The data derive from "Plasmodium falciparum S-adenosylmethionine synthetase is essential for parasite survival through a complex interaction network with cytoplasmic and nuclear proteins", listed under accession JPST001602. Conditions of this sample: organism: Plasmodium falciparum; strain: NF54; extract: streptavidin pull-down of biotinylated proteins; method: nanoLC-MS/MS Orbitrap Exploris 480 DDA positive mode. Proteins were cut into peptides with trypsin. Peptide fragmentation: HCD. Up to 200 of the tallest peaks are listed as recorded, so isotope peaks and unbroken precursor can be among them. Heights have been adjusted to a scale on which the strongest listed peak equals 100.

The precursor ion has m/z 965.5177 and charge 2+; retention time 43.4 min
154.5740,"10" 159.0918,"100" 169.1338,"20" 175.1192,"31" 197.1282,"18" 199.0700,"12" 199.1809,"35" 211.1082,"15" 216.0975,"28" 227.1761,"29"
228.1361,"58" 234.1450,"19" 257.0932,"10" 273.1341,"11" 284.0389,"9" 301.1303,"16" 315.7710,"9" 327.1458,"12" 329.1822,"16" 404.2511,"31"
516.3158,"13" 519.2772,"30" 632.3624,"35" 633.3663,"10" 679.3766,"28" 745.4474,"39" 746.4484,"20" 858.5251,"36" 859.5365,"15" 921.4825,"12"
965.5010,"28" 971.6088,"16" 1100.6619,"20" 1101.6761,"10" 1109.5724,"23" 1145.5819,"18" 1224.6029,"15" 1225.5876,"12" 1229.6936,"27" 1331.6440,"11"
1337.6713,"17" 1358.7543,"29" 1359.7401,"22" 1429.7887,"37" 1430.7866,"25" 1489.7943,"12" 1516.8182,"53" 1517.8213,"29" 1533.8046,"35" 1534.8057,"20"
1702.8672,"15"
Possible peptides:
- LNWSAEEELLLLDGISK: 99%
Elemental formula: C87H140N20O29
Share of listed intensity explained: 61%
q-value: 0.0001
Observed mass: 1929.021 Da
Peaks accounted for: 234.1450 y2 | 404.2511 y4 | 519.2772 y5 | 632.3624 y6 | 745.4474 y7 | 858.5251 y8 | 971.6088 y9 | 1100.6619 y10 | 1229.6936 y11 | 1358.7543 y12 | 1429.7887 y13 | 1516.8182 y14 | 1702.8672 y15 | 228.1361 b2 | 211.1082 b2-NH3 | 199.1809 internal LL-CO | 227.1761 internal LL | 273.1341 internal NW-CO | 301.1303 internal NW | 159.0918 immonium W | 633.3663 y6 isotope | 746.4484 y7 isotope | 1430.7866 y13 isotope | 1517.8213 y14 isotope